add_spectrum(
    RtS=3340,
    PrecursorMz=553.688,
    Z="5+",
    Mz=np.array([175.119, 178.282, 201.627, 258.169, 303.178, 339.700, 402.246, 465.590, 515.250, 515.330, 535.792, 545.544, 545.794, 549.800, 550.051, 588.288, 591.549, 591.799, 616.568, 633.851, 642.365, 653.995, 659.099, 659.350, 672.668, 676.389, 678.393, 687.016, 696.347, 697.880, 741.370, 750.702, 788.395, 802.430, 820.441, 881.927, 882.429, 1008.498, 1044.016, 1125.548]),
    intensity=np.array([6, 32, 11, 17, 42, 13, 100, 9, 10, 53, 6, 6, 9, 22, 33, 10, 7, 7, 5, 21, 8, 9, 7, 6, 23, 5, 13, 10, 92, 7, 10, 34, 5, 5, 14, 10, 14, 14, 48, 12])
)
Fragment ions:
| m/z | ion |
|---|---|
| 175.119 | y1 |
| 303.178 | y2 |
| 402.246 | y3 |
| 201.627 | y3++ |
| 515.330 | y4 |
| 258.169 | y4++ |
| 678.393 | y5 |
| 339.700 | y5++ |
| 515.250 | b9++ |
| 881.927 | b15++ |
| 588.288 | b15+++ |
| 1008.498 | b18++ |
| 672.668 | b18+++ |
| 1044.016 | b19++ |
| 696.347 | b19+++ |
| 1125.548 | b20++ |
| 750.702 | b20+++ |
| 788.395 | b21+++ |
| 882.429 | b15++ M+1 |
Sequence: MPAHLLDHNPELWHAPVGAYLVQR [90%]
Modifications: none
Chemical formula: C127H190N36O32S
Share of listed intensity explained: 69%
Cleavages seen: 8 of 23
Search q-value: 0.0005
Protein: Bis(5'-nucleosyl)-tetraphosphatase, symmetrical (yqeK, P54456)
Residues: 70-93
Protein's organism: Bacillus subtilis
Order not fixed by the main ion series: M1-N9, P10-A15, P16-G18

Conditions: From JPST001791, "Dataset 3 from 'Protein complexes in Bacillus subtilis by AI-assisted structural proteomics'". Species sampled: Bacillus subtilis subsp. subtilis str. 168. The sample: strain: 168; material: cells, soluble proteome; treatment: in-cell crosslinking with DSSO; extract: crosslinked peptides enriched by cation exchange and size exclusion chromatography. Proteolytic enzyme: trypsin. Analysis was carried out on Orbitrap Fusion Lumos.